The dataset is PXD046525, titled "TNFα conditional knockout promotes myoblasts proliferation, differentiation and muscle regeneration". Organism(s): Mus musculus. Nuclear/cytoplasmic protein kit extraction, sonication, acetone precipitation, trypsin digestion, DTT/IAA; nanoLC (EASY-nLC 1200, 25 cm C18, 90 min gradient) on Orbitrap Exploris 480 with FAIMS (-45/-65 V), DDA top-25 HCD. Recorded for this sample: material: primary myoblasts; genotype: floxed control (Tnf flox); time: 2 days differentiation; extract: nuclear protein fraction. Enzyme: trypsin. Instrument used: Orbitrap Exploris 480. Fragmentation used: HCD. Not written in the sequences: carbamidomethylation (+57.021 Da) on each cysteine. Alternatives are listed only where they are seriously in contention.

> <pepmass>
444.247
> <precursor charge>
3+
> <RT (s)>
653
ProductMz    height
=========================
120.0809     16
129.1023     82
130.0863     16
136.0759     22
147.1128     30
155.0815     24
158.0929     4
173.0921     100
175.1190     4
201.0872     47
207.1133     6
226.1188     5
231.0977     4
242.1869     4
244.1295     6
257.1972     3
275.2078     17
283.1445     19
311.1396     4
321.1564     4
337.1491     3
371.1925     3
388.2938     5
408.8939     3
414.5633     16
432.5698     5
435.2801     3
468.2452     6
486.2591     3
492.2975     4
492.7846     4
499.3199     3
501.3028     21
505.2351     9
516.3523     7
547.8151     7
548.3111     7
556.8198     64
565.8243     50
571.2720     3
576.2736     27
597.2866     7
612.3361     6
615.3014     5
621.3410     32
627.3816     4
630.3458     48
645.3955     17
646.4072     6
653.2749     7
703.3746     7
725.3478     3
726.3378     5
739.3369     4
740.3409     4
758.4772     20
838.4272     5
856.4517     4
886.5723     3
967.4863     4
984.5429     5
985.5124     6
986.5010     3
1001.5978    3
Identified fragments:
129.1023 y1-H2O
130.0863 y1-NH3
147.1128 y1
173.0921 a2
201.0872 b2
242.1869 int(KL)
244.1295 int(DK)
257.1972 y2-H2O
275.2078 y2
371.1925 int(LEQ)
388.2938 y3
435.2801 y7-NH3++
486.2591 int(EDKL)
492.2975 y8-H2O++
492.7846 y8-NH3++
499.3199 y4-NH3
501.3028 y8++
516.3523 y4
556.8198 y9-H2O++
565.8243 y9++
621.3410 y10-H2O++
627.3816 y5-H2O
630.3458 y10++
645.3955 y5
758.4772 y6
886.5723 y7
1001.5978 y8
Putative peptide: AEEDKLEQIKK - 0.99
Modified residues: none | Matched intensity: 68% | Source protein: Prolyl 4-hydroxylase subunit alpha-1 (P4ha1, Q60715) | Species: Mus musculus